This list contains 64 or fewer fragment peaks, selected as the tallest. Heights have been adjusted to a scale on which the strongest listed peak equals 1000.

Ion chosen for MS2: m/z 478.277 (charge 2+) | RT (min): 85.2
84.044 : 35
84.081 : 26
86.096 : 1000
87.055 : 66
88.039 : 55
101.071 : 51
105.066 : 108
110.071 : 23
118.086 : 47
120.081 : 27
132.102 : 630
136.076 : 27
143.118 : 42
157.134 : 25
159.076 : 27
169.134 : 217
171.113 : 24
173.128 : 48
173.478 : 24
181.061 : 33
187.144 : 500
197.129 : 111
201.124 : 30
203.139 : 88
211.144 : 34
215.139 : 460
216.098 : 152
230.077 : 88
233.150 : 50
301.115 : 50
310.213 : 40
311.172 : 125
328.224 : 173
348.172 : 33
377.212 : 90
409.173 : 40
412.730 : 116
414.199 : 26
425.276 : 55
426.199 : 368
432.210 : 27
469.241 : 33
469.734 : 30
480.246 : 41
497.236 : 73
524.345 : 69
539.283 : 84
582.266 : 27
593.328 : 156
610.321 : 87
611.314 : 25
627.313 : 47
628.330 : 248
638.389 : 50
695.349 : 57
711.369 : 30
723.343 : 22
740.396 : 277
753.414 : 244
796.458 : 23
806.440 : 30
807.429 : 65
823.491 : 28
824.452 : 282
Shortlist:
  TLLPVNDAL	99%
Calculated mass: 954.5386 Da
Backbone bonds with an ion: 7 of 8
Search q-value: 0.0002
Taxon: Homo sapiens
Annotation:
84.044 : 35 ?
84.081 : 26 ?
86.096 : 1000 imm L/I
87.055 : 66 imm N
88.039 : 55 imm D
101.071 : 51 ?
105.066 : 108 ?
110.071 : 23 ?
118.086 : 47 ?
120.081 : 27 ?
132.102 : 630 y1
136.076 : 27 ?
143.118 : 42 ?
157.134 : 25 ?
159.076 : 27 ?
169.134 : 217 ?
171.113 : 24 ?
173.128 : 48 ?
173.478 : 24 ?
181.061 : 33 ?
187.144 : 500 a2
197.129 : 111 b2-H2O
201.124 : 30 ?
203.139 : 88 y2
211.144 : 34 int LP
215.139 : 460 b2
216.098 : 152 ?
230.077 : 88 int ND
233.150 : 50 ?
301.115 : 50 int NDA
310.213 : 40 b3-H2O
311.172 : 125 int PVN
328.224 : 173 b3
348.172 : 33 ?
377.212 : 90 ?
409.173 : 40 ?
412.730 : 116 ?
414.199 : 26 y4-H2O
425.276 : 55 b4
426.199 : 368 int PVND
432.210 : 27 y4
469.241 : 33 ?
469.734 : 30 ?
480.246 : 41 ?
497.236 : 73 int PVNDA
524.345 : 69 b5
539.283 : 84 ?
582.266 : 27 ?
593.328 : 156 ?
610.321 : 87 y6-H2O
611.314 : 25 ?
627.313 : 47 ?
628.330 : 248 y6
638.389 : 50 b6
695.349 : 57 ?
711.369 : 30 ?
723.343 : 22 ?
740.396 : 277 ?
753.414 : 244 b7
796.458 : 23 a8
806.440 : 30 b8-H2O
807.429 : 65 b8-NH3
823.491 : 28 ?
824.452 : 282 b8

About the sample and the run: The sample material stems from Homo sapiens. Sample details: run type: fraction series; strain: SK-N-MC expressing HLA-A*02:01; material: cells; health: Ewing sarcoma; treatment: interferon gamma; dose: 100 IU/mL; time: 24 h; extract: HLA class I peptides (bb7.2 immunoprecipitation); fraction: 4. No digest: the peptides were measured without adding a protease. These are HCD spectra acquired on Orbitrap Fusion.